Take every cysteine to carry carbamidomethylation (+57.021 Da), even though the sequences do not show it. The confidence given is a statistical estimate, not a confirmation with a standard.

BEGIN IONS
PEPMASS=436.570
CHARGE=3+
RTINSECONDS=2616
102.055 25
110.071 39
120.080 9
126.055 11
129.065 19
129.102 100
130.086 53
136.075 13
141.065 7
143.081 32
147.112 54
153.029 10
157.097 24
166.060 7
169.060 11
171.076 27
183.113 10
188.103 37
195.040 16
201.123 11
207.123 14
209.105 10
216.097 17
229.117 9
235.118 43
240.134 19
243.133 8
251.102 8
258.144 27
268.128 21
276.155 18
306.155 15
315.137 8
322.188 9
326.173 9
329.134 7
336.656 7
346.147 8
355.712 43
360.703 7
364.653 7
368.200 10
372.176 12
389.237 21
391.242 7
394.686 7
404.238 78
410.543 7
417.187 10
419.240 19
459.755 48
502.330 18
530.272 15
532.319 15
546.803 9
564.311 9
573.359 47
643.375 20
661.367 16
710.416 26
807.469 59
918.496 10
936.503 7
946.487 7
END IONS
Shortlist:
1. NTGVEPHAILEK	very strong
Molecular formula: C57H94N16O19
Bond coverage: 8 of 11
Source protein: Heat shock protein 60 (MEDL_10529, A0A8S3QF81)
Position in protein: 505-516
Organism: Mytilus edulis
Order not shown by the fragments: N1-T2, G3-V4, A8-I9
Assignments:
* 147.112 = y(1)
* 276.155 = y(2)
* 389.237 = y(3)
* 573.359 = y(5)
* 710.416 = y(6)
* 355.712 = y(6)++
* 807.469 = y(7)
* 404.238 = y(7)++
* 936.503 = y(8)
* 546.803 = y(10)++
* 216.097 = b(2)
* 129.102 = y(1)-H2O
* 130.086 = y(1)-NH3
* 258.144 = y(2)-H2O
* 918.496 = y(8)-H2O
* 459.755 = y(8)-H2O++
* 394.686 = b(8)-H2O++
* 188.103 = a(2)
* 157.097 = internal GV
* 201.123 = internal VE-CO
* 207.123 = internal PH-CO
* 209.105 = internal HA
* 229.117 = internal VE
* 235.118 = internal PH
* 243.133 = internal LE
* 306.155 = internal PHA
* 322.188 = internal HAI
* 419.240 = internal PHAI
* 532.319 = internal PHAIL
* 661.367 = internal PHAILE
* 102.055 = immonium E
* 110.071 = immonium H

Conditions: Organism: Mytilus edulis. Digestion enzyme: trypsin. The spectra were recorded on Q Exactive.